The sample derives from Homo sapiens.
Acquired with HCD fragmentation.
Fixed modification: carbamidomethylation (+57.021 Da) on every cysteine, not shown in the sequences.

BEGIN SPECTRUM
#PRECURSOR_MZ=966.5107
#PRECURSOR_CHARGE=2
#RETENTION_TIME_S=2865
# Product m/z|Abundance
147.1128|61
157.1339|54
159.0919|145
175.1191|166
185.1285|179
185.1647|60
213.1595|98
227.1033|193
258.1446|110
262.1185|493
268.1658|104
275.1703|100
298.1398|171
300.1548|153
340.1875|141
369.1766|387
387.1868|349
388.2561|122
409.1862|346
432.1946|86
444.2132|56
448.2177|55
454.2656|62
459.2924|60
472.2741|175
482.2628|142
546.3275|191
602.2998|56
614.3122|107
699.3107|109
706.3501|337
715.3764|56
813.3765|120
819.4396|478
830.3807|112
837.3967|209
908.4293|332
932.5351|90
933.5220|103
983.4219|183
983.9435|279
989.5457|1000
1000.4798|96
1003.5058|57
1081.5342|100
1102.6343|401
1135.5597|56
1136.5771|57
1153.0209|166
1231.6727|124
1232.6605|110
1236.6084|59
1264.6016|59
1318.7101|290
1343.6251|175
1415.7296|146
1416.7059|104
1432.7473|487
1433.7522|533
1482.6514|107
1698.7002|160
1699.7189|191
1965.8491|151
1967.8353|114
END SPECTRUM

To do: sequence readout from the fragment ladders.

The precursor appears at m/z 966.5107 with charge 2+; its neutral mass is 1931.007 Da.

y series (read from the C-terminus; start 19.018, water plus a proton):
y1 147.1128: +128.0950 = K
y2 275.1703: +128.0575 = Q
y3 388.2561: +113.0858 = L/I
y4 459.2924: +71.0363 = A
y5 546.3275: +87.0351 = S
y6 706.3501: +160.0226 = C(+57.02)
y7 819.4396: +113.0895 = L/I
y8 932.5351: +113.0955 = L/I
y9 989.5457: +57.0106 = G
y10 1102.6343: +113.0886 = L/I
y11 1231.6727: +129.0384 = E
y12 1318.7101: +87.0374 = S
y13 1432.7473: +114.0372 = N
Intact peptide (MH+) less the final y ion: 499.27 = a gap (residues unknown)

Stepping through the b ions from the N-terminus, beginning from a proton (1.007):
b2 185.1285: +184.1212 = tentatively A + L/I, order unknown
b3 300.1548: +115.0263 = D
b4 387.1868: +87.0320 = S
b6 614.3122: +227.1254 = tentatively A + R, or L/I + N, or Q + V, order unknown
b8 830.3807: +216.0685 = tentatively D + T, or E + S, order unknown

Joining the ladders at b 387.1868 and y 1432.7473: 113.09 = L/I

The steps fix [184.1212]DSLNSELGLLCSALQK, where a mass stands for residues that they leave open. L is written for L/I.

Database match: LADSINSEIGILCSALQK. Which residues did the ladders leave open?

184.1212: LA, 184.121 by calculation
The peptide's calculated mass is 1931.003 Da.

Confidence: 99%
Ions assigned: [(989.5457, "y9"), (1433.7522, "y13 13C"), (1432.7473, "y13"), (819.4396, "y7"), (1102.6343, "y10"), (369.1766, "b4-H2O"), (387.1868, "b4"), (706.3501, "y6"), (1318.7101, "y12"), (546.3275, "y5"), (185.1285, "b2"), (300.1548, "b3"), (1415.7296, "y13-NH3"), (482.2628, "b5-H2O"), (1231.6727, "y11"), (388.2561, "y3"), (830.3807, "b8"), (258.1446, "y2-NH3"), (614.3122, "b6"), (275.1703, "y2"), (932.5351, "y8"), (432.1946, "int(LCSA)"), (147.1128, "y1"), (459.2924, "y4"), (157.1339, "a2")]